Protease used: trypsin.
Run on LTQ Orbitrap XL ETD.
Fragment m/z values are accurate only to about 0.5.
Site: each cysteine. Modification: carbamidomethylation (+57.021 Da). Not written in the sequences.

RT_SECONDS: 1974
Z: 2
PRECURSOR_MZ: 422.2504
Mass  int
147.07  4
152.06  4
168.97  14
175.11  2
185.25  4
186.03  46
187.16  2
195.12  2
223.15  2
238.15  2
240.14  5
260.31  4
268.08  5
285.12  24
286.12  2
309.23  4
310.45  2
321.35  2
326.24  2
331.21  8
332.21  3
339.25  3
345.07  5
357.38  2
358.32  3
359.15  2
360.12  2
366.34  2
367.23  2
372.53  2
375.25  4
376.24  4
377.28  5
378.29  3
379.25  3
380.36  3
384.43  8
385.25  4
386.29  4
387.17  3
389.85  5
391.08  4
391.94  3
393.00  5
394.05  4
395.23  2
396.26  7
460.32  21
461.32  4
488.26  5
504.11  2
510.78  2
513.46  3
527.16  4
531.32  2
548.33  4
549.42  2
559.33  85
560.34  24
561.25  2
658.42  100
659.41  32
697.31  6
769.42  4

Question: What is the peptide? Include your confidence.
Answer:
#1 GQVVEALK, probability 0.99

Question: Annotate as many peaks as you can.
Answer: y1 147.07 | y2 260.31 | y3 331.21 | y4 460.32 | y5 559.33 | y6 658.42 | b2 186.03 | b3 285.12 | b7 697.31 | y7-NH3 769.42 | b2-NH3 168.97 | b3-NH3 268.08 | y4 iso1 461.32 | y5 iso1 560.34 | y6 iso1 659.41

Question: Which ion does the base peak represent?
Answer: That's y6 at m/z 658.42, in other words the last 6 residues (VVEALK), charge 1+.

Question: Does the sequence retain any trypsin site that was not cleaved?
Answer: There are none.

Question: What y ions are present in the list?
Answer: y1, y2, y3, y4, y5 and y6.